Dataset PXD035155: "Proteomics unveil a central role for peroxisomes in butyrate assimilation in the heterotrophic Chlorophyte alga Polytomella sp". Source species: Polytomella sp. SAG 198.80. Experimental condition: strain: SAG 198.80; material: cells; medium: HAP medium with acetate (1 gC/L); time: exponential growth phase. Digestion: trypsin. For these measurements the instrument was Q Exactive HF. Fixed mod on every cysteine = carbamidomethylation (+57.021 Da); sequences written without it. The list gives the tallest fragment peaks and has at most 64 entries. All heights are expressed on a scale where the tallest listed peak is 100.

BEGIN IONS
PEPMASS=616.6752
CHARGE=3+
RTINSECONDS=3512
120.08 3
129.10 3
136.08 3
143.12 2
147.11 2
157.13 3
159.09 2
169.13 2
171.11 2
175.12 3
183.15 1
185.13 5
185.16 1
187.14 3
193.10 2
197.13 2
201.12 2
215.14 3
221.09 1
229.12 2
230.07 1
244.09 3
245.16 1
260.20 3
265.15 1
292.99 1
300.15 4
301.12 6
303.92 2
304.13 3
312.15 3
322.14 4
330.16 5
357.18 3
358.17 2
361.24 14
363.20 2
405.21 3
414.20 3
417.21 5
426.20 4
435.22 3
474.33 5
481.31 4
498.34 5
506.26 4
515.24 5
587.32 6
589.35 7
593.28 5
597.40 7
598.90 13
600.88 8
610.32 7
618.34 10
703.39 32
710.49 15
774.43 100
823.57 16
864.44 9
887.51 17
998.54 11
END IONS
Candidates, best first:
1. LAVGYTLDQIANDITLK: 0.99
Modified residues: none | Calculated mass: 1847.0040 Da | Matched intensity: 64% | Cleavages seen: 9 of 16 | Neutral mass: 1847.004 Da
Fragment assignments: 129.10 [y1-18], 136.08 [immonium Y], 143.12 [internal AV-28], 147.11 [y1], 157.13 [a2], 171.11 [internal AV], 185.13 [b2], 187.14 [internal TL-28], 193.10 [internal GY-28], 197.13 [internal TL-18], 201.12 [internal LD-28], 215.14 [internal TL], 221.09 [internal GY], 229.12 [internal LD], 230.07 [internal ND], 244.09 [internal DQ], 260.20 [y2], 301.12 [internal AND], 304.13 [internal GYT-18], 312.15 [internal TLD-18], 322.14 [internal GYT], 330.16 [internal TLD], 357.18 [internal LDQ], 361.24 [y3], 414.20 [internal IAND], 474.33 [y4], 587.32 [b6-18], 589.35 [y5], 703.39 [y6], 774.43 [y7], 887.51 [y8], 998.54 [y9-17]